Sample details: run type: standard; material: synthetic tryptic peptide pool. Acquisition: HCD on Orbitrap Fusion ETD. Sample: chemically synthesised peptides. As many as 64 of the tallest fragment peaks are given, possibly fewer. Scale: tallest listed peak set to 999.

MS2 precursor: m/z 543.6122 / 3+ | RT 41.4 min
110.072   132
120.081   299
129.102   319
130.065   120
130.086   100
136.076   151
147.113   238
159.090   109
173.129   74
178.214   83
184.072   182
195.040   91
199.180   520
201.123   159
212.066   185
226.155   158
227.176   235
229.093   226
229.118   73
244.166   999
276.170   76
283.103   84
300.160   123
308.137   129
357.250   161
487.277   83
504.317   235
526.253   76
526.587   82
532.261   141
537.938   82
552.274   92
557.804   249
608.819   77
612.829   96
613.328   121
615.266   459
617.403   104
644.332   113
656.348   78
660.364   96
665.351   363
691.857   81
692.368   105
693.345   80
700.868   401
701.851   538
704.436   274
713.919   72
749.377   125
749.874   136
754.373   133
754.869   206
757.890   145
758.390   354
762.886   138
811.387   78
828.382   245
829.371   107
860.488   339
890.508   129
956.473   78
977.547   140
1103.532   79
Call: NNASQHSWSLFLPK (almost certain, 99%)
PTMs: none; Elemental formula: C74H109N21O21; Precursor mass error: +2.5 ppm; Share of listed intensity explained: 53%; Bond coverage: 12 of 13; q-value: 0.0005; Order not fixed by the main ion series: S4-Q5
Explained peaks:
m/z 110.072: immonium H
m/z 120.081: immonium F
m/z 129.102: y1-H2O
m/z 130.086: y1-NH3
m/z 147.113: y1
m/z 159.090: immonium W
m/z 173.129: int SL-CO
m/z 201.123: int SL
m/z 212.066: b2-NH3
m/z 226.155: y2-H2O
m/z 229.093: b2
m/z 244.166: y2
m/z 283.103: b3-NH3
m/z 357.250: y3
m/z 504.317: y4
m/z 537.938: precursor-NH3 3+
m/z 557.804: y9 2+
m/z 612.829: y10-H2O 2+
m/z 613.328: y10-NH3 2+
m/z 617.403: y5
m/z 656.348: y11-H2O 2+
m/z 665.351: y11 2+
m/z 691.857: y12-H2O 2+
m/z 692.368: y12-H2O 2+ 13C
m/z 700.868: y12 2+
m/z 704.436: y6
m/z 749.377: y13-NH3 2+
m/z 749.874: y13-NH3 2+ 13C
m/z 757.890: y13 2+
m/z 890.508: y7
m/z 977.547: y8